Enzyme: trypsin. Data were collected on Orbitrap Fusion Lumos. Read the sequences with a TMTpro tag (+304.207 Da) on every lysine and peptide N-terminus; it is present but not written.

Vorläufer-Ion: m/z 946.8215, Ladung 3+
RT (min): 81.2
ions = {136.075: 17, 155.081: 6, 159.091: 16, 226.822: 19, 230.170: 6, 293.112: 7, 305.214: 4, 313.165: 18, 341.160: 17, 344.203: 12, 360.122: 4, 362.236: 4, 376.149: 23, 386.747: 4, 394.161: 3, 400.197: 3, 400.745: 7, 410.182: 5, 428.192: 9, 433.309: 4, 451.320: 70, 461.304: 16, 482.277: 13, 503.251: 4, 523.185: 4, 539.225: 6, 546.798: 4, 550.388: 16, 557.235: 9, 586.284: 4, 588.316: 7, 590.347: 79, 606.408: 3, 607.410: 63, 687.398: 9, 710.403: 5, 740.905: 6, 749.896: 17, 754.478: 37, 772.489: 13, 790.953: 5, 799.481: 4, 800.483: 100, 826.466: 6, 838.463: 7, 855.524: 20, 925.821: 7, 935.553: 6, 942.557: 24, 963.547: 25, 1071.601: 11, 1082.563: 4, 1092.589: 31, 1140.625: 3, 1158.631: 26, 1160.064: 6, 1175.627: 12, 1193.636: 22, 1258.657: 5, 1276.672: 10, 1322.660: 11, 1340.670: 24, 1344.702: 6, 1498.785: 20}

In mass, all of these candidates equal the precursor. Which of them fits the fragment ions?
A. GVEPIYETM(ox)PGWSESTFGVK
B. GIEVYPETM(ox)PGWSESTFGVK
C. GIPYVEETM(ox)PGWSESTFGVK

GVEPIYETM(ox)PGWSESTFGVK, candidate A. Matches (b and y ions) = 20 for A, 16 for B and 16 for C.

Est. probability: 99%
Marked peaks:
mz,ion
451.320,y1
550.388,y2
607.410,y3
754.478,y4
855.524,y5
942.557,y6
1071.601,y7
1158.631,y8
1344.702,y9
1498.785,y11
749.896,y11(2+)
362.236,b1
461.304,b2
590.347,b3
687.398,b4
800.483,b5
963.547,b6
1092.589,b7
1193.636,b8
1340.670,b9
1140.625,y8-H2O
1175.627,b8-H2O
1276.672,b9-CH4SO
1322.660,b9-H2O
433.309,a2
772.489,a5
935.553,a6
155.081,int PG
293.112,int YE
341.160,int PGW
376.149,int YET-H2O
394.161,int YET
428.192,int PGWS
503.251,int EPIY
557.235,int PGWSE
136.075,Imm-Y
159.091,Imm-W
305.214,intact tag